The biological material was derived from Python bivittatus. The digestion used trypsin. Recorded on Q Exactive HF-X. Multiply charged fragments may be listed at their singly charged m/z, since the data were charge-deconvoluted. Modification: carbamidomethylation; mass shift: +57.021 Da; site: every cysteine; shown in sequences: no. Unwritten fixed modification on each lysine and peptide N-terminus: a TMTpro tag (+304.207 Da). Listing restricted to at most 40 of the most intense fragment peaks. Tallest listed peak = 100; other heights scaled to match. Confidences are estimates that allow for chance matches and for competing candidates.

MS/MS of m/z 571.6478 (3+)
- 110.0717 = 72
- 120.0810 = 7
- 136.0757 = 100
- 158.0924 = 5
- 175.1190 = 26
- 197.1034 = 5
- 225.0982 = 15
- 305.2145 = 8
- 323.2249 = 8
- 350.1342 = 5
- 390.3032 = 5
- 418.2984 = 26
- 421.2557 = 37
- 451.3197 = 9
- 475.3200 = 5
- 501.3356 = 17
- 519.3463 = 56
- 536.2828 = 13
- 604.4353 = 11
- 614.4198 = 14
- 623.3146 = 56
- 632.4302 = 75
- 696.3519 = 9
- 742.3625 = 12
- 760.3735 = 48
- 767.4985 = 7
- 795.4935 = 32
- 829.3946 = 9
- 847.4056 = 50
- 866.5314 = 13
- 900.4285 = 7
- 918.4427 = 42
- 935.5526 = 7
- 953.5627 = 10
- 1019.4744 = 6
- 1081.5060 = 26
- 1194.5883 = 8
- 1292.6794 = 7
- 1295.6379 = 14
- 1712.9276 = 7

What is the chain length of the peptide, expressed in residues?
12 residues.

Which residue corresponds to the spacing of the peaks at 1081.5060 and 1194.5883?
The spacing comes out at 113.0823. That corresponds to leucine or isoleucine (L/I), residue mass 113.0841.

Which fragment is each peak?
imm H 110.07
imm F 120.08
imm Y 136.08
y1-NH3+ 158.09
y1+ 175.12
int(SH-CO) 197.10
int(SH) 225.10
whole tag 305.21
int(SDF) 350.13
a1+ 390.30
b1+ 418.30
y3+ 421.26
b2-H2O+ 501.34
b2+ 519.35
y4+ 536.28
a3+ 604.44
b3-H2O+ 614.42
y5+ 623.31
b3+ 632.43
y6-H2O+ 742.36
y6+ 760.37
a4+ 767.50
b4+ 795.49
y7-H2O+ 829.39
y7+ 847.41
b5+ 866.53
y8-H2O+ 900.43
y8+ 918.44
b6-H2O+ 935.55
b6+ 953.56
y9+ 1081.51
y10+ 1194.59
b9+ 1292.68
y11+ 1295.64
parent+ 1712.93

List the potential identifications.
LTLYASHSDFVR
Confidence: 0.99

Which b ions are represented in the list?
b1, b2, b3, b4, b5, b6 and b9.

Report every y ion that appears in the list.
y1, y3, y4, y5, y6, y7, y8, y9, y10 and y11.

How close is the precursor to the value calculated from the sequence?
Theory gives m/z 571.6479; the error is then -0.1 ppm.

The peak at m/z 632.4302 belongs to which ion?
m/z 632.4302 corresponds to b3+, i.e. the first 3 residues (LTL), charge 1+.